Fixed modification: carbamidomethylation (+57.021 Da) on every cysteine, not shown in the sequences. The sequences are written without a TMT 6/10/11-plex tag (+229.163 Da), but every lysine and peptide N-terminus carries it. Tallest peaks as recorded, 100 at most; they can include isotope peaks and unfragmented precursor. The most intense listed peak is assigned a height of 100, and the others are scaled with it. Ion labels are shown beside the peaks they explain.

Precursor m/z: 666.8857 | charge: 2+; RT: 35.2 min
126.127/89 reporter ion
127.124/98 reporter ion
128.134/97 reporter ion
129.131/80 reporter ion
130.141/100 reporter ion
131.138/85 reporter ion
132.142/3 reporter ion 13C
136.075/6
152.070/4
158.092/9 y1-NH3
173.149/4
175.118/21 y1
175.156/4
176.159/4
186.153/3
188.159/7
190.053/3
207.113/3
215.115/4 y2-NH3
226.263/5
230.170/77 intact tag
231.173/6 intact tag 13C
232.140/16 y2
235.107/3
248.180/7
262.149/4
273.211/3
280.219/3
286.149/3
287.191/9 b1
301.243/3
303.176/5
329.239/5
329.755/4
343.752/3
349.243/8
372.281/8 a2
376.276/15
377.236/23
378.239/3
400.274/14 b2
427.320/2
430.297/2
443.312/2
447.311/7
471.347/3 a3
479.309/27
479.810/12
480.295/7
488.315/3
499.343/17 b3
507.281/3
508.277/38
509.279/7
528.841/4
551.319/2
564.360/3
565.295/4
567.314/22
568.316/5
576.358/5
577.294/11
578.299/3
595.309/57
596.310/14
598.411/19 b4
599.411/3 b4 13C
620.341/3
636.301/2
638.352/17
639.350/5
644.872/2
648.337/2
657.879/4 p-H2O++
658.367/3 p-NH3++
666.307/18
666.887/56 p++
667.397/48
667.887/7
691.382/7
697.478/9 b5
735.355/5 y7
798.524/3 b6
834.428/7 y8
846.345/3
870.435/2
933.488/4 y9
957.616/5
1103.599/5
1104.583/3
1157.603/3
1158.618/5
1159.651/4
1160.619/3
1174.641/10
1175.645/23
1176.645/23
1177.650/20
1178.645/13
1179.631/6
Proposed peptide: GLVVVTSSEGR (firm, 99%)
Modified residues: only the fixed ones | Chemical formula: C54[13C]4H102N15[15N]O19 | Mass error: -3.2 ppm | Intensity explained: 58% | Bonds covered: 8 of 10 | Order not fixed by the main ion series: S7-E9

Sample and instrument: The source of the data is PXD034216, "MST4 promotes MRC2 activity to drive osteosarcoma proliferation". Organism of origin: Homo sapiens. Recorded for this sample: strain: SaOS-2; material: osteosarcoma cells; tmt mix: MST4 overexpression and empty vector control, three replicates each. Protease used: trypsin. Setup: Orbitrap Fusion, HCD.